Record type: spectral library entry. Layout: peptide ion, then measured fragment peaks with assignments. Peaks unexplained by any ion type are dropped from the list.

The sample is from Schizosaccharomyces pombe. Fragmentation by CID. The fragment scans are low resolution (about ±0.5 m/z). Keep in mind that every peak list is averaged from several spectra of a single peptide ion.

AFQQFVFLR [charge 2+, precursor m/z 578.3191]
175.10;54 = y1 | 191.10;39 = a2 | 219.10;64 = b2 | 288.20;169 = y2
347.20;74 = b3 | 435.30;1000 = y3 | 436.40;41 = y3+i | 458.10;55 = b4-NH3
469.30;415 = y7²⁺ | 475.30;74 = b4 | 534.30;447 = y4 | 535.40;58 = y4+i
542.70;118 = y8²⁺ | 622.30;255 = b5 | 623.30;41 = b5+i | 681.40;391 = y5
682.50;66 = y5+i | 704.40;176 = b6-NH3 | 721.30;542 = b6 | 722.40;80 = b6+i
809.40;548 = y6 | 810.50;109 = y6+i | 868.40;182 = b7 | 869.40;40 = b7+i
920.50;52 = y7-NH3 | 937.50;262 = y7 | 938.50;71 = y7+i | 981.40;273 = b8
982.50;70 = b8+i
Probability correct: 0.99

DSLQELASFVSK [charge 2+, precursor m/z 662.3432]
234.20;186 = y2 | 333.20;200 = y3 | 444.20;174 = b4 | 480.20;563 = y4
561.30;324 = y10²⁺ | 567.40;938 = y5 | 573.30;270 = b5 | 620.40;248 = y6-H2O
638.20;1000 = y6 | 653.10;702 = precursor-H2O²⁺ | 686.30;332 = b6 | 751.30;583 = y7
757.40;673 = b7 | 826.50;144 = b8-H2O | 844.40;417 = b8 | 880.50;671 = y8
881.60;240 = y8+i | 991.50;178 = b9 | 1008.50;309 = y9 | 1090.50;574 = b10
1177.40;166 = b11
Probability correct: 0.99